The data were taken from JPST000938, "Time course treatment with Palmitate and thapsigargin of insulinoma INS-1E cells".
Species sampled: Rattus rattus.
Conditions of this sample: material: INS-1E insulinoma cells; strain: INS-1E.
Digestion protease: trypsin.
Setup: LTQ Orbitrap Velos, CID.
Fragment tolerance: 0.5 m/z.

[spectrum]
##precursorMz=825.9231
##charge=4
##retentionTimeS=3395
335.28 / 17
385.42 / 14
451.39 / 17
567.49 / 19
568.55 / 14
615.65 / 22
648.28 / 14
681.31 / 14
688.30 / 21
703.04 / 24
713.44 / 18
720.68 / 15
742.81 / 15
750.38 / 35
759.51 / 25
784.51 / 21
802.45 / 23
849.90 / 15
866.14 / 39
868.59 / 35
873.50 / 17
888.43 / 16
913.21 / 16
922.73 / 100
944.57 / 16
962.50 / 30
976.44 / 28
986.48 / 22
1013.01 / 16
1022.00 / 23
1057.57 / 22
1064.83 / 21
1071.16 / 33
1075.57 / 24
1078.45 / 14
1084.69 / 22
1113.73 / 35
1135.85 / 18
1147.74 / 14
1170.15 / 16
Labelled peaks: {"b(14) 2+": 922.73, "b(13) 2+": 866.14, "b(18) 2+": 1113.73, "y(8)": 962.50, "b(11) 2+": 759.51, "y(9)": 1075.57, "b(16) 2+": 1022.00, "y(7)": 802.45, "y(9)-H2O": 1057.57, "y(6)": 688.30, "y(7)-H2O": 784.51, "b(19) 2+": 1170.15, "b(17) 2+": 1078.45, "y(3)": 385.42}
Peptide matches:
1. [iTRAQ8plex]-ADHQPLTEASYVNLPTIALC[Carbamidomethyl]NTDSPLR (probable)
Modified residues: an iTRAQ 8-plex tag on the N-terminus and carbamidomethylation on C20; Molecular formula: C136[13C]7H230N39[15N]O47S; Theoretical neutral mass: 3299.6763 Da; Error: -3.9 ppm; Backbone bonds with an ion: 10 of 26; Observed mass: 3299.663 Da